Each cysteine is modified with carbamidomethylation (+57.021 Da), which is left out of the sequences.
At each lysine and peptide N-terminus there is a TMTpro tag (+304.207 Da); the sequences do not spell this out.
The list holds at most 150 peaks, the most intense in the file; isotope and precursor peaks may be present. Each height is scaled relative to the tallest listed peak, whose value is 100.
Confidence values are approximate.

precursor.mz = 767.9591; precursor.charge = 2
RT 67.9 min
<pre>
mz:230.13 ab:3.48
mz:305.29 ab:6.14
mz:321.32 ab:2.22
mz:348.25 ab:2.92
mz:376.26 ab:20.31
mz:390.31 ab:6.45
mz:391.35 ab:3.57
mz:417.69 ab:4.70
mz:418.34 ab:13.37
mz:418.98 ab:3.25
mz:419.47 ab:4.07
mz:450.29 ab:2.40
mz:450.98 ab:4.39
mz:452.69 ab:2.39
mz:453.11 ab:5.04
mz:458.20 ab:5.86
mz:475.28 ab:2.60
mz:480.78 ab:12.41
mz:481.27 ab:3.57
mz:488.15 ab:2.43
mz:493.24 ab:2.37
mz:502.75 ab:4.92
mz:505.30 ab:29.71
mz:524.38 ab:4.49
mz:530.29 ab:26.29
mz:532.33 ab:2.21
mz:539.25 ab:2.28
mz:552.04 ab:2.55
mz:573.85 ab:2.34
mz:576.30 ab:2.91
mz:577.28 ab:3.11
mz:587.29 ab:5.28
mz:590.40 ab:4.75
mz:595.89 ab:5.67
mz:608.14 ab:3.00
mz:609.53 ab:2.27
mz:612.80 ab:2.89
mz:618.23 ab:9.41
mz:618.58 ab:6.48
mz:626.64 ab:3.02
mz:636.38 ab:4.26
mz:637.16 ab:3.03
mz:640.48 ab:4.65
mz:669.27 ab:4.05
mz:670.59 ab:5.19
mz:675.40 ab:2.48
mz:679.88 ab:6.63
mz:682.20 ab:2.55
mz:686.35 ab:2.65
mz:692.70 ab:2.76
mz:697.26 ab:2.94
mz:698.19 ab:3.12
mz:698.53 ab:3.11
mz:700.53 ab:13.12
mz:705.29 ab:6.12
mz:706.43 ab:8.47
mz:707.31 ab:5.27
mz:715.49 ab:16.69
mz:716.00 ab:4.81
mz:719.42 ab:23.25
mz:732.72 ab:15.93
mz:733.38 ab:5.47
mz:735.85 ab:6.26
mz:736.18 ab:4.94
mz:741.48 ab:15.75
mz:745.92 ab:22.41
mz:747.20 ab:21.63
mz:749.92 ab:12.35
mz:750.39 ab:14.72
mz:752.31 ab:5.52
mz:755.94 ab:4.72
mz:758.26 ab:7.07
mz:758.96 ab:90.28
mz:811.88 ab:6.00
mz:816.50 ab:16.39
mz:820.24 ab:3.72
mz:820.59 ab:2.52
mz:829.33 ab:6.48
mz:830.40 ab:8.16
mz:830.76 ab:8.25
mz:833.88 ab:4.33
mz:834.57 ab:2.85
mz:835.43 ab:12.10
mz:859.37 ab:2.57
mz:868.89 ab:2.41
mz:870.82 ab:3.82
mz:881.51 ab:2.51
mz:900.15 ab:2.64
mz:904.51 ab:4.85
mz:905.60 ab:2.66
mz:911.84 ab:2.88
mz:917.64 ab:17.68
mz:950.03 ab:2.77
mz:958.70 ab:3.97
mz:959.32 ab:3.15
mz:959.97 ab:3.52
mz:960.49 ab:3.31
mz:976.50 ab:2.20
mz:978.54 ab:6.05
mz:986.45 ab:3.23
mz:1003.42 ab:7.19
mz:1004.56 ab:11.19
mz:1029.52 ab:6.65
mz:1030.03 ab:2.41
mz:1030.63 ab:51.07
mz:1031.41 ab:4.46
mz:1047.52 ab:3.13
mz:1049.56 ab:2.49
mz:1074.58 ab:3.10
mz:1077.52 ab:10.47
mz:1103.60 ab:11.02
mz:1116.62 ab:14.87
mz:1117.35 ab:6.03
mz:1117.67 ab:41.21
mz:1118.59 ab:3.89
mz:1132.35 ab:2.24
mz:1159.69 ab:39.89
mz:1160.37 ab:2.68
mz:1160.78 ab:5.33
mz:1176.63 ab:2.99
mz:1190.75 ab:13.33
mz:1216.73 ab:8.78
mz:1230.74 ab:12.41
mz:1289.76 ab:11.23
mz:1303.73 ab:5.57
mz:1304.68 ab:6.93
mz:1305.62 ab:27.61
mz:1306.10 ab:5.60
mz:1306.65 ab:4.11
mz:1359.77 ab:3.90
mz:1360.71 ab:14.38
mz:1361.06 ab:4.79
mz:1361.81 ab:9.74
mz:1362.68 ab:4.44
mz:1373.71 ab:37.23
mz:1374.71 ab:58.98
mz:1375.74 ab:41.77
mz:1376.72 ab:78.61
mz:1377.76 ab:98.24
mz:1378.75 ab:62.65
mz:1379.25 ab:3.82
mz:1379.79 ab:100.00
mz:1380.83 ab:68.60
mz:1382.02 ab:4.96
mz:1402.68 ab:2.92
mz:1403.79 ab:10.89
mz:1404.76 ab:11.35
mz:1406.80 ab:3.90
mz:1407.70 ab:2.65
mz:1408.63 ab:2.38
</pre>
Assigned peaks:
y(7) 715.49
y(8) +T 816.50
y(9) +T 917.64
y(10) +L 1030.63
y(11) +E 1159.69
b(1) +A 376.26
b(2) +E 505.30
b(4) +LT 719.42
b(7) +TGT 978.54
b(8) +V 1077.52
b(9) +L 1190.75
b(10) +V 1289.76
b(11) +A 1360.71
y(6)-H2O 640.48
b(7)-H2O 960.49
a(1) 348.25
a(3) 590.40
precursor-H2O++ 758.96
Top hit: AELTTGTVLVAR
Assignment confidence: almost certain
Chemical formula: C61[13C]7H120N16[15N]2O21 | Calculated mass: 1533.9051 Da | Share of listed intensity explained: 22% | Cleavages seen: 10 of 11 | Source protein: N-acetyltransferase domain-containing protein (KY5_1350c, A0A291Q4D2) | Precursor neutral mass: 1533.904 Da

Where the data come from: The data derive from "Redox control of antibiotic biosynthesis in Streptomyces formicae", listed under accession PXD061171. The sample was obtained from Streptomyces formicae. Proteins were digested with trypsin. Which instrument and fragmentation? Orbitrap Eclipse and CID. MS2 resolution: low (0.5 m/z tolerance).